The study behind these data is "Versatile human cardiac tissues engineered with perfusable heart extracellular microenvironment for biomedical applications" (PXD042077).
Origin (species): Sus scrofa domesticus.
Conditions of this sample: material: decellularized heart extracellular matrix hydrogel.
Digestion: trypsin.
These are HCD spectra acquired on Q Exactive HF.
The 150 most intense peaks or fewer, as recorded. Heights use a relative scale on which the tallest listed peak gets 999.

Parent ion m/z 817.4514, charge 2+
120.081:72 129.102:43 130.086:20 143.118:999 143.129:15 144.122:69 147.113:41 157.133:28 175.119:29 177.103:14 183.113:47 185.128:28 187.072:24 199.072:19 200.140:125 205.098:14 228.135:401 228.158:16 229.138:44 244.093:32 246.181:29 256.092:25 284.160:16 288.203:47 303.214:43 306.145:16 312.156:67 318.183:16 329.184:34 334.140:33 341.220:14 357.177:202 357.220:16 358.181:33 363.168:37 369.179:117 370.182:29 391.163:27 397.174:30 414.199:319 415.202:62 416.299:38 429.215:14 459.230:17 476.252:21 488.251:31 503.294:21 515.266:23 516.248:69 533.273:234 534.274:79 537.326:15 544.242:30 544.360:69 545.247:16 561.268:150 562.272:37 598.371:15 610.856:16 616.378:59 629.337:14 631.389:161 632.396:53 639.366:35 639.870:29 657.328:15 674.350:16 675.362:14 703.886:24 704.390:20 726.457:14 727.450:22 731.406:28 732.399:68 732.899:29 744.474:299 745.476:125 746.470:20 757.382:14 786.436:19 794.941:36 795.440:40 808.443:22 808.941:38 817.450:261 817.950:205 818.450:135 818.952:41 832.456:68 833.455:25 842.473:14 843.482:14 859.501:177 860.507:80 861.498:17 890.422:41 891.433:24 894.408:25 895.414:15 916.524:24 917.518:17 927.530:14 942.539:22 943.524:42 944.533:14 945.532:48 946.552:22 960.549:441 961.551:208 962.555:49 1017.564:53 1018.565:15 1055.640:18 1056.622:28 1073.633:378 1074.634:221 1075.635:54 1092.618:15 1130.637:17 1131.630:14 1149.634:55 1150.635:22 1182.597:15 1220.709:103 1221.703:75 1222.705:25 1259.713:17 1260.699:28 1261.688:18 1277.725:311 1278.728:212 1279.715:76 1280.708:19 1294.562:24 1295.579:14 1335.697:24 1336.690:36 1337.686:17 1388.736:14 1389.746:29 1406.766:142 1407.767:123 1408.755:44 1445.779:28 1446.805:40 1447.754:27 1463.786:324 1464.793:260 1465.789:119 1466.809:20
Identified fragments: y1 147.113, y2 303.214, y3 416.299, y4 544.360, y5 631.389, y6 744.474, y7 859.501, y8 960.549, y9 1073.633, y9++ 537.326, y10 1220.709, y10++ 610.856, y11 1277.725, y11++ 639.366, y12 1406.766, y12++ 703.886, y13 1463.786, y13++ 732.399, b2 228.135, b3 357.177, b4 414.199, b5 561.268, b6 674.350, b8 890.422, y1-H2O 129.102, y1-NH3 130.086, y6-H2O 726.457, y6-NH3 727.450, y7-NH3 842.473, y8-H2O 942.539, y8-NH3 943.524, y11-H2O 1259.713, y11-NH3 1260.699, y12-NH3 1389.746, y13-H2O 1445.779, b7-H2O 757.382, a1 143.118, a2 200.140, a3 329.184, a5 533.273, precursor-H2O++ 808.443, precursor-NH3++ 808.941, precursor++ 817.450, internal-GF-CO 177.103, internal-GE 187.072, internal-GF 205.098, internal-GEG 244.093, internal-GFL 318.183, internal-EGF 334.140, internal-GEGF 391.163, imm F 120.081, a1 isotope 144.122, b2 isotope 229.138, b3 isotope 358.181, b4 isotope 415.202, a5 isotope 534.274, b5 isotope 562.272, y5 isotope 632.396, y11++ isotope 639.870, y12++ isotope 704.390, y13++ isotope 732.899, y6 isotope 745.476, precursor++ isotope 817.950, precursor++ 2nd isotope 818.450, precursor++ 3rd isotope 818.952, y7-NH3 isotope 843.482, y7 isotope 860.507, b8 isotope 891.433, y8-NH3 isotope 944.533, y8 isotope 961.551, y8 2nd isotope 962.555, y9 isotope 1074.634, y9 2nd isotope 1075.635, y10 isotope 1221.703, y10 2nd isotope 1222.705, y11 isotope 1278.728, y12 isotope 1407.767, y13 isotope 1464.793, y13 2nd isotope 1465.789
Possible identities: {"[Carbamidomethyl]-IGEGFLTDLSQLRK": 0.70}
Observed mass: 1632.888 Da